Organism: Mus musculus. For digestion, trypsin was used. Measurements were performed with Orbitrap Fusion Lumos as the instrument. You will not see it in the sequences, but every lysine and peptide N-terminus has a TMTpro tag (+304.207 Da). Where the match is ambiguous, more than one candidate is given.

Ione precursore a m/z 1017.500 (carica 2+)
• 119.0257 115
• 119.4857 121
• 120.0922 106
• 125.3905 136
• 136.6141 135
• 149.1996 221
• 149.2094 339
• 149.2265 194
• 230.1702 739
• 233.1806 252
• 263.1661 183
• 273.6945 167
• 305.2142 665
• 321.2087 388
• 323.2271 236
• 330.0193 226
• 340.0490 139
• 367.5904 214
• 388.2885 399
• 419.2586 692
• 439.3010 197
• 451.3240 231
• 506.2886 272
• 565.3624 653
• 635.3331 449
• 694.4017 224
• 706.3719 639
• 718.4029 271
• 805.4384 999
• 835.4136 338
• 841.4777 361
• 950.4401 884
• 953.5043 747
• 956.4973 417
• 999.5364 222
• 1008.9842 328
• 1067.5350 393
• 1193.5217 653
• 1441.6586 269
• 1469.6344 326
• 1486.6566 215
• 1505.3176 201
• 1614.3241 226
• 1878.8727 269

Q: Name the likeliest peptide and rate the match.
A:
* NSEAEDQDFEKN, probability 99%

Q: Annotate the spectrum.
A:
305.2142 whole tag
419.2586 b1
506.2886 b2
565.3624 y2
635.3331 b3
694.4017 y3
706.3719 b4
835.4136 b5
841.4777 y4
950.4401 b6
956.4973 y5
1008.9842 precursor-NH3 2+
1067.5350 y6-NH3
1193.5217 b8
1469.6344 b10

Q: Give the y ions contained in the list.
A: y2, y3, y4 and y5.

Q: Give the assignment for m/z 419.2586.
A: The identity of the m/z 419.2586 peak is b1: the first residue (N), charge 1+.

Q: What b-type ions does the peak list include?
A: b1, b2, b3, b4, b5, b6, b8 and b10.